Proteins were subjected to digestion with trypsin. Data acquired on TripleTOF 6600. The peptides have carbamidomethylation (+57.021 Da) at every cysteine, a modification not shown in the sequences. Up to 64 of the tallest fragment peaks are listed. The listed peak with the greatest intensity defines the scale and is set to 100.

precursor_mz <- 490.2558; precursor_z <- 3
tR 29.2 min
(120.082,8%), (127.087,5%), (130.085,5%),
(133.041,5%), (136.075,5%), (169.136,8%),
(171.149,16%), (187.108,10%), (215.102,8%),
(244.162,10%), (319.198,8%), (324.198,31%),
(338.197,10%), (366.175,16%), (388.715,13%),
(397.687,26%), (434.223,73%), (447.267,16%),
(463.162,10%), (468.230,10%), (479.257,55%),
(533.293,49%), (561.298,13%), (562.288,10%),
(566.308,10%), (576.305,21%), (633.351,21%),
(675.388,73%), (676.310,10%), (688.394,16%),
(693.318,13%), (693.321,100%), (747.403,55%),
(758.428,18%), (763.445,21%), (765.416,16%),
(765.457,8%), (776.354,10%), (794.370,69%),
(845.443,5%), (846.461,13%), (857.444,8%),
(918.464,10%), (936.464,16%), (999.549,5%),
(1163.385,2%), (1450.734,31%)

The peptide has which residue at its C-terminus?
Lysine, symbol K.

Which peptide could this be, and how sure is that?
DLHLPVTCVDATK
Confidence in the match: near certain, 99%

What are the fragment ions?
- y1-NH3, 130.085
- imm(C(cam)), 133.041
- int(VD-CO), 187.108
- int(VD), 215.102
- y3, 319.198
- b6 2+, 338.197
- b3, 366.175
- b7 2+, 388.715
- y7 2+, 397.687
- y4, 434.223
- int(HLPV), 447.267
- b4, 479.257
- y5, 533.293
- b5, 576.305
- b6, 675.388
- y6-NH3, 676.310
- y6, 693.321
- b7-H2O, 758.428
- y7-H2O, 776.354
- y7, 794.370
- b8-H2O, 918.464
- b8, 936.464

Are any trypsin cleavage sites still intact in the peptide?
No, none.

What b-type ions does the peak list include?
b3, b4, b5, b6, b7 and b8.

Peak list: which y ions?
y3, y4, y5, y6 and y7.

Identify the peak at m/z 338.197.
Assignment for m/z 338.197: b6 2+, i.e. the first 6 residues (DLHLPV), charge 2+.